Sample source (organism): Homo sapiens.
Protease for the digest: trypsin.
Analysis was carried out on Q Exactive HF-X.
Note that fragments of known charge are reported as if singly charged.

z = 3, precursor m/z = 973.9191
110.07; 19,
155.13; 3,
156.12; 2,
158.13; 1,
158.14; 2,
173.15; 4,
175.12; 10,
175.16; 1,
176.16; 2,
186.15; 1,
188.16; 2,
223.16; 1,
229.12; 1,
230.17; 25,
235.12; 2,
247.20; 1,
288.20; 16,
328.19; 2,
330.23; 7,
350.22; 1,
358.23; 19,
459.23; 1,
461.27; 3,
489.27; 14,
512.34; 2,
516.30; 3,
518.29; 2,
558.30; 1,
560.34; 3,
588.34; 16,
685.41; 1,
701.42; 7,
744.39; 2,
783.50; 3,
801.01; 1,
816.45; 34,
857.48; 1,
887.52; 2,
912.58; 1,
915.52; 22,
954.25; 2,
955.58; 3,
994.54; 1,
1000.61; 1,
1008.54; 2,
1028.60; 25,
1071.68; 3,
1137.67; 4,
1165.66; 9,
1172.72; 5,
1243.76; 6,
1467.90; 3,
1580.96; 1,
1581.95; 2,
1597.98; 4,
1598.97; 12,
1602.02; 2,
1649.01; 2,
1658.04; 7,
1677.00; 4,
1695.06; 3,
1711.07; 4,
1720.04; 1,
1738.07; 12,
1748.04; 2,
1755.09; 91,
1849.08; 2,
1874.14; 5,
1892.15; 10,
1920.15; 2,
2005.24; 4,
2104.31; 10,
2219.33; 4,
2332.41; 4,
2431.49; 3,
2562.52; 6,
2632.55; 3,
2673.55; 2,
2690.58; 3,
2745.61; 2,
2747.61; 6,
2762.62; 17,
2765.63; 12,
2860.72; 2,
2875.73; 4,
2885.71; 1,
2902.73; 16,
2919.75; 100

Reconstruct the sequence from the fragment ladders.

The 3+ precursor ion, m/z 973.9191, has neutral mass 2918.735 Da.

The y ladder begins at 19.018 (water plus a proton) and is read from the C-terminus:
y1 175.12: +156.10 = R
y2 288.20: +113.08 = L/I
y4 518.29: +230.09 = a mass that would fit E + T, or M + V
y? 1071.68: +553.39 = a gap, left open
y? 1172.72: +101.04 = T
y? 1243.76: +71.04 = A
y? 1658.04: +414.28 = a mass that would fit G + K(+229.16)
y? 1755.09: +97.05 = P
y? 1892.15: +137.06 = H
y? 2005.24: +113.09 = L/I
y? 2104.31: +99.07 = V
y? 2219.33: +115.02 = D
y? 2332.41: +113.08 = L/I
y? 2431.49: +99.08 = V
y? 2562.52: +131.03 = M
From: last y ion; to: whole peptide (MH+); difference: 357.22 = Q with the terminal +229.16

b ions: N-terminus first, starting mass one proton (1.007):
b1 358.23: +357.22 = Q with the terminal +229.16
b2 489.27: +131.04 = M
b3 588.34: +99.07 = V
b4 701.42: +113.08 = L/I
b5 816.45: +115.03 = D
b6 915.52: +99.07 = V
b7 1028.60: +113.08 = L/I
b8 1165.66: +137.06 = H
b? 1677.00: +511.34 = a gap, left open
b? 1748.04: +71.04 = A
b? 1849.08: +101.04 = T
b? 2632.55: +783.47 = a gap, left open
Last b ion to whole peptide (MH+, less water): 269.18 = a mass that would fit L/I + R

These singly charged ions give only part of the sequence: [+229.1629]-QMVLDVLHP[414.28]AT[553.39][230.09]LR. I and L are not distinguished.

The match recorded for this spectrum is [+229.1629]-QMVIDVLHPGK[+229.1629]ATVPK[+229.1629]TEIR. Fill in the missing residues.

Gap 414.28 -> GK[+229.1629] (414.279)
Gap 553.39 -> VPK[+229.1629] (553.379)
Gap 230.09 -> TE (230.090)
The whole peptide comes to 2918.735 Da, against 2918.735 measured.

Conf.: confident, 99%
Explained peaks:
  110.07 imm. H
  175.12 y1
  229.12 int ID
  230.17 tag ion
  235.12 int HP
  288.20 y2
  328.19 int VID
  330.23 a1
  350.22 int VLH
  358.23 b1
  459.23 int MVID
  461.27 a2
  489.27 b2
  512.34 int PGK[+229.1629]
  518.29 y4
  560.34 a3
  588.34 b3
  685.41 int PK[+229.1629]TE
  701.42 b4
  783.50 int PGK[+229.1629]ATV
  801.01 y10 2+
  816.45 b5
  887.52 a6
  915.52 b6
  955.58 y6-NH3
  1000.61 a7
  1028.60 b7
  1071.68 y7
  1137.67 a8
  1165.66 b8
  1172.72 y8
  1243.76 y9
  1649.01 a11
  1658.04 y11
  1677.00 b11
  1720.04 a12
  1738.07 y12-NH3
  1748.04 b12
  1755.09 y12
  1849.08 b13
  1874.14 y13-H2O
  1892.15 y13
  2005.24 y14
  2104.31 y15
  2219.33 y16
  2332.41 y17
  2431.49 y18
  2562.52 y19
  2632.55 b18
  2919.75 prec